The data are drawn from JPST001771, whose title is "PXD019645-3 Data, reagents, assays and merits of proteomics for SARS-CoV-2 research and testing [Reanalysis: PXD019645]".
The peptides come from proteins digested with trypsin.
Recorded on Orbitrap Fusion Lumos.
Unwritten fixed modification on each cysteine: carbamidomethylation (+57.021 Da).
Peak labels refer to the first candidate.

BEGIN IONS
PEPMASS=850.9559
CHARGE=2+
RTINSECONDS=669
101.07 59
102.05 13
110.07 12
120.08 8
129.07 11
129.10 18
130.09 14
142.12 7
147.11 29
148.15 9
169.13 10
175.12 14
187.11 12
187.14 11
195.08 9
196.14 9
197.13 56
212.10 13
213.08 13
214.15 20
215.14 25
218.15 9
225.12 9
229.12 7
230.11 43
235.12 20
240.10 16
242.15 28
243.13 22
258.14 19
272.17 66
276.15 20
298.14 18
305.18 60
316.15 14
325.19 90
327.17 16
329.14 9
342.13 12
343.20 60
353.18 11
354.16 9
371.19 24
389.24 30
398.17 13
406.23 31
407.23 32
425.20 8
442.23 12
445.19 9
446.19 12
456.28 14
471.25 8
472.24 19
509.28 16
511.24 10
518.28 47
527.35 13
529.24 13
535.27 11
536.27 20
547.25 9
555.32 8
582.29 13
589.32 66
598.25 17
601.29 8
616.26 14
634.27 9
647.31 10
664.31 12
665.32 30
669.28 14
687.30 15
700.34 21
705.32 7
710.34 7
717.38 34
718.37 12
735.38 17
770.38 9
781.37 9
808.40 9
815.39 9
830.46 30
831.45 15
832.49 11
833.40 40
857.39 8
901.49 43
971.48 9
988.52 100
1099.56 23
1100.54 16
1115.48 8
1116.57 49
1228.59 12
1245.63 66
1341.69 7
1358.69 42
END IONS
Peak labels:
147.11 y1 +K
276.15 y2 +E
389.24 y3 +L
518.28 y4 +E
589.32 y5 +A
717.38 y6 +Q
830.46 y7 +L
901.49 y8 +A
988.52 y9 +S
1116.57 y10 +Q
1245.63 y11 +E
1358.69 y12 +L
215.14 b2 +LT
343.20 b3 +Q
456.28 b4 +L
129.10 y1-H2O
130.09 y1-NH3
258.14 y2-H2O
700.34 y6-NH3
1099.56 y10-NH3
1228.59 y11-NH3
1341.69 y12-NH3
735.38 y13-NH3²⁺
197.13 b2-H2O
325.19 b3-H2O
187.14 a2
212.10 int(TQ-H2O)
214.15 int(QL-CO)
225.12 int(LE-H2O)
230.11 int(TQ)
242.15 int(QL)
243.13 int(LE)
329.14 int(QAE)
353.18 int(QLE-H2O)
371.19 int(QLE)
442.23 int(LQAE)
472.24 int(TQLE)
101.07 immonium Q
102.05 immonium E
Putative peptide: LTQLEQSALQAELEK (high, 99%)
Order not shown by the fragments: L1-T2